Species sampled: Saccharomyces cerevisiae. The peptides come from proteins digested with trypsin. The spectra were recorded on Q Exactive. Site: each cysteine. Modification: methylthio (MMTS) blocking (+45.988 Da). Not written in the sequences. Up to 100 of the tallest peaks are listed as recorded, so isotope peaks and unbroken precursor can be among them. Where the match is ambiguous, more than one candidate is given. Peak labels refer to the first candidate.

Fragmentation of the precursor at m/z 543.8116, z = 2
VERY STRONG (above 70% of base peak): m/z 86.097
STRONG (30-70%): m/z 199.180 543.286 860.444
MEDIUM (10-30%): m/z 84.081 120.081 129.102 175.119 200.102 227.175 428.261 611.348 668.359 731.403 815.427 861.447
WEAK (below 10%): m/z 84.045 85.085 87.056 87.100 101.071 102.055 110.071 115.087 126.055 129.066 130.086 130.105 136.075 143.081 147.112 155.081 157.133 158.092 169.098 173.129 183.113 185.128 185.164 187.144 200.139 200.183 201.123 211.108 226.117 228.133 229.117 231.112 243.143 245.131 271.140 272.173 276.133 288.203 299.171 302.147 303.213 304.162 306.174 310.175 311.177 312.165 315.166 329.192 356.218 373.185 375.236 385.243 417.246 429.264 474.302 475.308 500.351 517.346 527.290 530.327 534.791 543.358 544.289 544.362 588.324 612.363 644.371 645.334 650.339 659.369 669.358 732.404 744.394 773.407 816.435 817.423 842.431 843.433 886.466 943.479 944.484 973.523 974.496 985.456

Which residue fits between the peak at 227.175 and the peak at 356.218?
Delta = 129.043; match: glutamate (E) (residue mass 129.043).

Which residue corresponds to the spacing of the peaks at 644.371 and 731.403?
The spacing comes out at 87.032. That corresponds to serine (S), residue mass 87.032.

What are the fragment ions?
84.045 E-H2O immonium | 86.097 L/I immonium | 87.100 L/I immonium isotope | 101.071 Q immonium | 102.055 E immonium | 158.092 y1-NH3+ | 175.119 y1+ | 199.180 a2+ | 200.139 int VQ-CO | 200.183 a2+ isotope | 227.175 b2+ | 228.133 int VQ | 304.162 y2+ | 315.166 int SVQ | 356.218 b3+ | 417.246 y3+ | 527.290 y4-H2O+ | 644.371 y5+ | 731.403 y6+ | 732.404 y6+ isotope | 842.431 y7-H2O+ | 843.433 y7-H2O+ isotope | 860.444 y7+ | 861.447 y7+ isotope | 973.523 y8+

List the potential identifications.
IIESVQIER
Confidence: 99%
Alternative assignments: none in contention

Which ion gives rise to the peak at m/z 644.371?
The peak at m/z 644.371 belongs to y5+, i.e. the last 5 residues (VQIER), charge 1+.